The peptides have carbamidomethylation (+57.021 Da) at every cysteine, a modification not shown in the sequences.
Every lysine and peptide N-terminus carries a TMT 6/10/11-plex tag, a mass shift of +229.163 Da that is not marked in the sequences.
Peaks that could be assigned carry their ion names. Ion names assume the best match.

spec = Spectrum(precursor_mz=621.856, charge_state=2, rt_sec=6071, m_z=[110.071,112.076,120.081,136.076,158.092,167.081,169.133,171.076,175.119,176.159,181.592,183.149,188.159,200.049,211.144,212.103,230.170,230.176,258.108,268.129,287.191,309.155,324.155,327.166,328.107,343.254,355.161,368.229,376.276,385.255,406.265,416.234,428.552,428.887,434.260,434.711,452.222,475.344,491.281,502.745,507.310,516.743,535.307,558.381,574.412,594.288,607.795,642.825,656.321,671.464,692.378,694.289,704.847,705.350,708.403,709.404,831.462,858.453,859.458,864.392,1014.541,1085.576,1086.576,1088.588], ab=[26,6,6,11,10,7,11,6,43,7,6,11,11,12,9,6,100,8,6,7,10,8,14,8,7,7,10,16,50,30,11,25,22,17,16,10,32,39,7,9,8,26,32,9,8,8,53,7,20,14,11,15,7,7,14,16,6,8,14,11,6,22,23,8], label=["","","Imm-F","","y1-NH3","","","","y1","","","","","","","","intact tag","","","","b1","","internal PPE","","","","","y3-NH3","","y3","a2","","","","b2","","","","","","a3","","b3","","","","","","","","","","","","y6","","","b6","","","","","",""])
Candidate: GFTPPEPLR
Confidence: strong, 95%
PTMs: only the fixed ones; Elemental formula: C55[13C]4H92N13[15N]O15; Monoisotopic mass: 1241.6971 Da; Intensity explained: 31%; Backbone bonds with an ion: 5 of 8; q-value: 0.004

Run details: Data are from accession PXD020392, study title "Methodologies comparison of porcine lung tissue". Source organism: Sus scrofa domesticus. Sample conditions: material: lung tissue; tmt mix: control and hydrogen sulfide inhalation lung samples; fraction: fraction 4. Proteins were cut into peptides with trypsin. Mass spectrometer Orbitrap Fusion Lumos, fragmentation HCD.